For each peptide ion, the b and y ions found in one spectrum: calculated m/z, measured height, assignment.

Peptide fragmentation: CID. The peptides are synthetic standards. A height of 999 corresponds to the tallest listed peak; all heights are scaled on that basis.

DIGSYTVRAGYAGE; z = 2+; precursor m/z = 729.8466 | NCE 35
(205.0819, 10) (y2+);(229.1183, 49) (b2+);(276.1190, 127) (y3+)
(286.1397, 44) (b3+);(362.1747, 2) (y7++);(373.1718, 102) (b4+)
(439.1823, 194) (y4+);(462.2327, 6) (y9++);(482.2484, 11) (b9++)
(496.2038, 148) (y5+);(510.7591, 6) (b10++);(536.2351, 119) (b5+)
(543.7643, 32) (y10++);(567.2409, 370) (y6+);(587.2804, 84) (y11++)
(592.2908, 173) (b11++);(615.7911, 999) (y12++);(627.8093, 450) (b12++)
(637.2828, 225) (b6+);(656.3200, 615) (b13++);(672.3331, 176) (y13++)
(723.3420, 684) (y7+);(736.3512, 31) (b7+);(822.4105, 338) (y8+)
(892.4523, 481) (b8+);(923.4581, 682) (y9+);(963.4894, 313) (b9+)
(1020.5109, 376) (b10+);(1086.5215, 381) (y10+);(1173.5535, 62) (y11+)
(1183.5742, 510) (b11+);(1230.5750, 256) (y12+);(1254.6113, 221) (b12+)
(1311.6328, 46) (b13+)

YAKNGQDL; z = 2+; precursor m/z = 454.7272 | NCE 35
(132.1019, 24) (y1+);(235.1077, 370) (b2+);(247.1288, 207) (y2+)
(331.6665, 7) (b6++);(337.6770, 2) (y6++);(363.2027, 62) (b3+)
(373.1956, 4) (y7++);(375.1874, 50) (y3+);(389.1799, 649) (b7++)
(432.2089, 231) (y4+);(477.2456, 41) (b4+);(534.2671, 20) (b5+)
(546.2518, 101) (y5+);(662.3256, 235) (b6+);(674.3468, 999) (y6+)
(745.3839, 176) (y7+);(777.3526, 152) (b7+)

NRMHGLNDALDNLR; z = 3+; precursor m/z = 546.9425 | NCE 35
(175.1190, 36) (y1+);(201.5995, 11) (b3++);(201.6266, 11) (y3++)
(259.1401, 3) (y4++);(270.1290, 153) (b4++);(271.1513, 84) (b2+)
(288.2030, 49) (y2+);(351.2007, 13) (y6++);(402.1918, 424) (b3+)
(402.2459, 424) (y3+);(408.7141, 8) (y7++);(412.2032, 420) (b7++)
(465.7356, 55) (y8++);(505.2353, 861) (b9++);(517.2729, 872) (y4+)
(522.2776, 83) (y9++);(539.2507, 560) (b4+);(550.7884, 12) (y10++)
(561.7773, 172) (b10++);(596.2722, 222) (b5+);(619.2908, 396) (b11++)
(619.3178, 396) (y11++);(630.3569, 999) (y5+);(676.3122, 101) (b12++)
(684.8381, 54) (y12++);(701.3940, 686) (y6+);(709.3563, 201) (b6+)
(732.8542, 65) (b13++);(762.8886, 17) (y13++);(816.4210, 369) (y7+)
(823.3992, 24) (b7+);(930.4639, 426) (y8+);(938.4261, 16) (b8+)
(1009.4632, 23) (b9+);(1043.5480, 25) (y9+);(1100.5695, 62) (y10+)
(1122.5472, 1) (b10+);(1237.5742, 1) (b11+);(1237.6284, 1) (y11+)

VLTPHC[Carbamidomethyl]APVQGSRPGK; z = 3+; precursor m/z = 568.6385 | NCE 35
(204.1343, 3) (y2+);(213.1598, 81) (b2+);(229.1477, 16) (y4++)
(301.1745, 53) (y6++);(301.1870, 53) (y3+);(314.2074, 96) (b3+)
(365.2037, 50) (y7++);(390.1971, 24) (b7++);(411.2602, 1) (b4+)
(438.7234, 99) (b8++);(457.2881, 33) (y4+);(463.2643, 162) (y9++)
(488.2577, 125) (b9++);(544.3202, 64) (y5+);(552.2869, 74) (b10++)
(578.7982, 33) (y11++);(601.3416, 222) (y6+);(624.3137, 10) (b12++)
(647.3277, 226) (y12++);(695.8541, 999) (y13++);(702.3643, 85) (b13++)
(708.3497, 190) (b6+);(729.4002, 191) (y7+);(746.3779, 868) (y14++)
(750.8906, 769) (b14++);(779.3868, 95) (b7+);(779.4014, 95) (b15++)
(802.9199, 72) (y15++);(828.4686, 12) (y8+);(876.4396, 15) (b8+)
(925.5214, 43) (y9+);(975.5081, 43) (b9+);(996.5585, 11) (y10+)
(1103.5667, 3) (b10+);(1156.5891, 2) (y11+)

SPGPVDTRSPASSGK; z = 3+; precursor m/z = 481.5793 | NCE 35
(147.1128, 1) (y1+);(185.0921, 68) (b2+);(189.6028, 1) (y4++)
(204.1343, 1) (y2+);(225.1214, 3) (y5++);(242.1135, 22) (b3+)
(273.6477, 6) (y6++);(291.1663, 1) (y3+);(339.1663, 2) (b4+)
(378.1983, 4) (y4+);(395.2143, 6) (y8++);(405.7089, 7) (b8++)
(438.2347, 12) (b5+);(445.7382, 999) (y9++);(449.2249, 15) (b9++)
(449.2354, 15) (y5+);(497.7513, 1) (b10++);(503.2516, 85) (y10++)
(533.2698, 3) (b11++);(546.2882, 12) (y6+);(553.2617, 446) (b6+)
(601.3122, 272) (y12++);(620.3018, 10) (b13++);(629.8229, 544) (y13++)
(633.3203, 11) (y7+);(648.8126, 22) (b14++);(654.3093, 2) (b7+)
(678.3493, 48) (y14++);(789.4213, 1) (y8+);(810.4105, 1) (b8+)
(890.4690, 3) (y9+);(897.4424, 1) (b9+);(1005.4960, 2) (y10+)

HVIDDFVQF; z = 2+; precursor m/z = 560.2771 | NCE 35
(166.0863, 109) (y1+);(237.1346, 6) (b2+);(294.1448, 361) (y2+)
(350.2187, 5) (b3+);(364.1741, 40) (b6++);(393.2133, 56) (y3+)
(413.7083, 999) (b7++);(465.2456, 10) (b4+);(477.7376, 515) (b8++)
(540.2817, 5) (y4+);(580.2725, 9) (b5+);(727.3409, 343) (b6+)
(770.3356, 17) (y6+);(826.4094, 653) (b7+);(954.4680, 563) (b8+)

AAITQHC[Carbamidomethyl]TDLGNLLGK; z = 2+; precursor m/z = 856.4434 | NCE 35
(256.1656, 19) (b3+);(317.2183, 145) (y3+);(357.2133, 28) (b4+)
(415.2425, 42) (y8++);(430.3024, 135) (y4+);(442.2082, 18) (b8++)
(485.2718, 34) (b5+);(544.3453, 278) (y5+);(556.2637, 48) (b10++)
(584.7744, 49) (b11++);(601.3668, 286) (y6+);(614.3112, 186) (y11++)
(622.3307, 158) (b6+);(641.7959, 63) (b12++);(678.3405, 59) (y12++)
(698.3379, 999) (b13++);(714.4509, 840) (y7+);(728.8643, 398) (y13++)
(754.8799, 163) (b14++);(782.3614, 242) (b7+);(783.3907, 220) (b15++)
(785.4063, 348) (y14++);(829.4778, 287) (y8+);(883.4091, 88) (b8+)
(930.5255, 188) (y9+);(998.4360, 648) (b9+);(1090.5562, 521) (y10+)
(1111.5200, 230) (b10+);(1168.5415, 126) (b11+);(1227.6150, 516) (y11+)
(1282.5845, 263) (b12+);(1355.6736, 49) (y12+);(1395.6686, 370) (b13+)
(1456.7213, 72) (y13+);(1508.7526, 182) (b14+);(1565.7740, 454) (b15+)
(1569.8053, 12) (y14+)

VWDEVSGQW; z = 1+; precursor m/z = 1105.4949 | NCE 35
(333.1557, 4) (y2+);(390.1772, 8) (y3+);(401.1819, 36) (b3+)
(477.2092, 54) (y4+);(530.2245, 133) (b4+);(576.2776, 75) (y5+)
(629.2930, 240) (b5+);(705.3203, 32) (y6+);(716.3250, 106) (b6+)
(773.3464, 108) (b7+);(820.3472, 59) (y7+);(901.4050, 999) (b8+)
(1006.4265, 13) (y8+)

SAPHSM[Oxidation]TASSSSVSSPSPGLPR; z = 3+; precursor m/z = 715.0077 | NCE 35
(221.6423, 2) (y4++);(240.6137, 2) (b5++);(256.1292, 6) (b3+)
(270.1686, 21) (y5++);(272.1717, 127) (y2+);(313.6847, 3) (y6++)
(314.1314, 6) (b6++);(362.2110, 83) (y7++);(364.6552, 3) (b7++)
(385.2558, 11) (y3+);(393.1881, 7) (b4+);(405.7271, 39) (y8++)
(442.2773, 13) (y4+);(449.2431, 12) (y9++);(480.2201, 16) (b5+)
(487.2058, 15) (b10++);(498.7773, 30) (y10++);(530.7219, 18) (b11++)
(539.3300, 233) (y5+);(542.2933, 15) (y11++);(574.2379, 41) (b12++)
(623.7720, 301) (b13++);(626.3621, 66) (y6+);(627.2555, 34) (b6+)
(629.3253, 43) (y13++);(667.2881, 197) (b14++);(710.8041, 1) (b15++)
(723.4148, 999) (y7+);(728.3032, 9) (b7+);(758.8837, 23) (y16++)
(759.3304, 50) (b16++);(799.3403, 26) (b8+);(802.8465, 245) (b17++)
(810.4468, 238) (y8+);(832.4014, 13) (y17++);(851.3729, 11) (b18++)
(879.8836, 35) (b19++);(886.3723, 17) (b9+);(897.4789, 521) (y9+)
(944.4469, 6) (y19++);(973.4044, 24) (b10+);(984.9520, 13) (b21++)
(992.9733, 8) (y20++);(996.5472, 47) (y10+);(1028.4918, 17) (y21++)
(1060.4364, 14) (b11+);(1083.5793, 7) (y11+);(1147.4684, 20) (b12+)
(1170.6113, 3) (y12+);(1246.5369, 18) (b13+);(1257.6433, 1) (y13+)
(1333.5688, 13) (b14+);(1420.6010, 31) (b15+);(1604.6857, 2) (b17+)

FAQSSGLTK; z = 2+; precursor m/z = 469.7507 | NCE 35
(147.1128, 31) (y1+);(219.1128, 496) (b2+);(248.1605, 89) (y2+)
(253.1527, 2) (y5++);(296.6687, 1) (y6++);(347.1714, 234) (b3+)
(360.6980, 611) (y7++);(396.2165, 61) (y8++);(418.2660, 127) (y4+)
(434.2034, 110) (b4+);(505.2980, 278) (y5+);(521.2354, 27) (b5+)
(578.2569, 7) (b6+);(592.3301, 933) (y6+);(691.3409, 35) (b7+)
(720.3887, 999) (y7+);(791.4258, 166) (y8+);(792.3887, 118) (b8+)

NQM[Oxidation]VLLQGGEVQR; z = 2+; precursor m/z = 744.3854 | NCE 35
(243.1088, 61) (b2+);(303.1775, 96) (y2+);(387.1987, 3) (y7++)
(390.1442, 143) (b3+);(402.2459, 169) (y3+);(489.2126, 214) (b4+)
(500.2827, 7) (y9++);(531.2885, 109) (y4+);(549.8170, 8) (y10++)
(588.3100, 295) (y5+);(602.2966, 311) (b5+);(623.3347, 69) (y11++)
(645.3315, 999) (y6+);(687.3639, 148) (y12++);(715.3807, 440) (b6+)
(773.3900, 737) (y7+);(843.4393, 363) (b7+);(886.4741, 648) (y8+)
(900.4608, 99) (b8+);(957.4822, 77) (b9+);(999.5582, 534) (y9+)
(1086.5248, 131) (b10+);(1098.6266, 210) (y10+);(1185.5933, 132) (b11+)
(1245.6620, 182) (y11+);(1313.6519, 122) (b12+)

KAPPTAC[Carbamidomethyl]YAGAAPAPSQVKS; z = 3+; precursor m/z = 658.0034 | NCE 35
(200.1394, 4) (b2+);(234.1448, 88) (y2+);(297.1921, 5) (b3+)
(323.1819, 20) (y6++);(333.2133, 14) (y3+);(394.2449, 2) (b4+)
(407.2269, 178) (y8++);(442.7455, 47) (y9++);(461.2718, 2) (y4+)
(478.2640, 6) (y10++);(480.7340, 4) (b9++);(495.2926, 4) (b5+)
(506.7747, 2) (y11++);(509.2448, 21) (b10++);(542.2933, 12) (y12++)
(544.7633, 67) (b11++);(548.3038, 17) (y5+);(566.3297, 36) (b6+)
(580.2819, 697) (b12++);(623.8250, 62) (y13++);(628.8082, 78) (b13++)
(645.3566, 150) (y6+);(664.3268, 7) (b14++);(703.8403, 2) (y14++)
(712.8532, 9) (b15++);(716.3937, 12) (y7+);(726.3604, 3) (b7+)
(739.3588, 5) (y15++);(756.3692, 11) (b16++);(813.4465, 526) (y8+)
(820.3985, 53) (b17++);(838.4091, 17) (y17++);(869.9327, 999) (b18++)
(884.4836, 56) (y9+);(886.9354, 37) (y18++);(889.4236, 33) (b8+)
(933.9802, 18) (b19++);(960.4608, 35) (b9+);(1012.5422, 9) (y11+)
(1017.4822, 6) (b10+);(1083.5793, 1) (y12+);(1088.5193, 20) (b11+)
(1159.5564, 66) (b12+);(1327.6464, 6) (b14+);(1511.7311, 1) (b16+)